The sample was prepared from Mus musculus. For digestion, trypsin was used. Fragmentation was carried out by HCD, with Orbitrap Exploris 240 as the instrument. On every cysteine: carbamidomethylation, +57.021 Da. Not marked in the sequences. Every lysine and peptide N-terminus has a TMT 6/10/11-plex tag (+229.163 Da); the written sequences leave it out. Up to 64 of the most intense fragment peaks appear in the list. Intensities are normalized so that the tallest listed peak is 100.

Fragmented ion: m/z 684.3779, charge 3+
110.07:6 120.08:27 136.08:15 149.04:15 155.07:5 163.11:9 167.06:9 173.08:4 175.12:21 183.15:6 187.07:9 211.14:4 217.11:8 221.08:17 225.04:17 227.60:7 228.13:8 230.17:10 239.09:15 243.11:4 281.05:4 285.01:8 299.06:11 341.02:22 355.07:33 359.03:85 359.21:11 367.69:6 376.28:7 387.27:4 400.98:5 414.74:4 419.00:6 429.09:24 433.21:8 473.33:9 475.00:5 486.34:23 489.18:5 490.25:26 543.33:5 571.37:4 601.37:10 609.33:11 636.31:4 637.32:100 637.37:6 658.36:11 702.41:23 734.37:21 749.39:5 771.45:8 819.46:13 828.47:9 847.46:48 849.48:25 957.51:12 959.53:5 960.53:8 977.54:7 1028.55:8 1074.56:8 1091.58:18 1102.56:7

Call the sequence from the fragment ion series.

Converting the precursor at m/z 684.3779 (3+) to neutral mass gives 2050.112 Da.

Take water plus a proton (19.018) as the start and read the y series from the C-terminus:
y1 175.12: +156.10 = R
y3 387.27: +212.15 = a gap (could be L/I + V, in either order)
y4 486.34: +99.07 = V
y5 601.37: +115.03 = D
y6 702.41: +101.04 = T
y7 849.48: +147.07 = F
y8 977.54: +128.06 = Q
y9 1091.58: +114.04 = N
Delta mass, final y ion to intact peptide (MH+): 959.54 = residues not identified by this step

The b ions, taken from the N-terminus, build up from a proton (1.007):
b1 359.21: +358.20 = E with the terminal +229.16
b2 490.25: +131.04 = M
b3 637.32: +147.07 = F
b4 734.37: +97.05 = P
b5 847.46: +113.09 = L/I

Joining the ladders at b 847.46 and y 1091.58: 113.09 = L/I

Result: EMFPLLNQFTDV[gap 212.15]R, incomplete where a mass is shown. L = Leu or Ile.

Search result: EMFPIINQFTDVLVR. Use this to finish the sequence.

LV weighs 212.152, for the gap of 212.15.
The whole peptide comes to 2050.112 Da, against 2050.112 measured.

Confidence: firm
Fragment assignments: 120.08 immonium F | 175.12 y1 | 183.15 int. PI-CO | 211.14 int. PI | 228.13 int. IN | 230.17 tag ion | 243.11 int. NQ | 359.21 b1 | 387.27 y3 | 486.34 y4 | 490.25 b2 | 601.37 y5 | 609.33 a3 | 637.32 b3 | 702.41 y6 | 734.37 b4 | 819.46 a5 | 847.46 b5 | 849.48 y7 | 959.53 y8-H2O | 977.54 y8 | 1074.56 y9-NH3 | 1091.58 y9